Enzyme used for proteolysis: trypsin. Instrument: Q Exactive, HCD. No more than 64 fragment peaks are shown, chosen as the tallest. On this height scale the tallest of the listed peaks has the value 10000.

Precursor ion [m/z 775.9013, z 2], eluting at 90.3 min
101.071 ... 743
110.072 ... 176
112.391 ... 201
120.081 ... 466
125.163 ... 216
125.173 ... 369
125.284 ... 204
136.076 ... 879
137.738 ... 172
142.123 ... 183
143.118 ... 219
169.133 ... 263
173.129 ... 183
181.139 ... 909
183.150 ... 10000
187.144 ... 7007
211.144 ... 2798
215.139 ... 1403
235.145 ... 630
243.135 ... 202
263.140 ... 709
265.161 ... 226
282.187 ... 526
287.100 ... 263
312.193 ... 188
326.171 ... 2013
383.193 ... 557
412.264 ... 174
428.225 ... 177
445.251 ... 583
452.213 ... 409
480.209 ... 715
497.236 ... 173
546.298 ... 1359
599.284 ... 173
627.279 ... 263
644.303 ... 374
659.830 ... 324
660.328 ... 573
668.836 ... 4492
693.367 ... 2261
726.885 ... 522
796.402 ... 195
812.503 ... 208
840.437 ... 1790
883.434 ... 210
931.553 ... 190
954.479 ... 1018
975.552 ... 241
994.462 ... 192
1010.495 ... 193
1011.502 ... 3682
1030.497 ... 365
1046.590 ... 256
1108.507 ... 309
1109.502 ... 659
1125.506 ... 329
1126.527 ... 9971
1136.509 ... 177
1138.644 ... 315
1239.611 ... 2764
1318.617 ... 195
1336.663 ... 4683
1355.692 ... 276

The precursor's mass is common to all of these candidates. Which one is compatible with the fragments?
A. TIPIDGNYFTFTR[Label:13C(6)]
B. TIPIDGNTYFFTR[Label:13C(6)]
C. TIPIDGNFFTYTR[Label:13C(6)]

TIPIDGNFFTYTR[Label:13C(6)], option C. Matching the b and y ions to the spectrum gives 11 for A, 11 for B and 14 for C.

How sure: almost certain
What each peak is: 120.081 (imm. F) | 136.076 (imm. Y) | 181.139 (y1) | 183.150 (int. IP-CO) | 187.144 (a2) | 211.144 (int. IP) | 215.139 (b2) | 265.161 (y2-NH3) | 282.187 (y2) | 287.100 (int. DGN) | 312.193 (b3) | 326.171 (int. PID) | 383.193 (int. PIDG) | 428.225 (y3-NH3) | 445.251 (y3) | 497.236 (int. PIDGN) | 546.298 (y4) | 644.303 (int. PIDGNF) | 659.830 (y11-H2O++) | 660.328 (y11-NH3++) | 668.836 (y11++) | 693.367 (y5) | 840.437 (y6) | 954.479 (y7) | 1011.502 (y8) | 1108.507 (y9-H2O) | 1109.502 (y9-NH3) | 1126.527 (y9) | 1239.611 (y10) | 1336.663 (y11)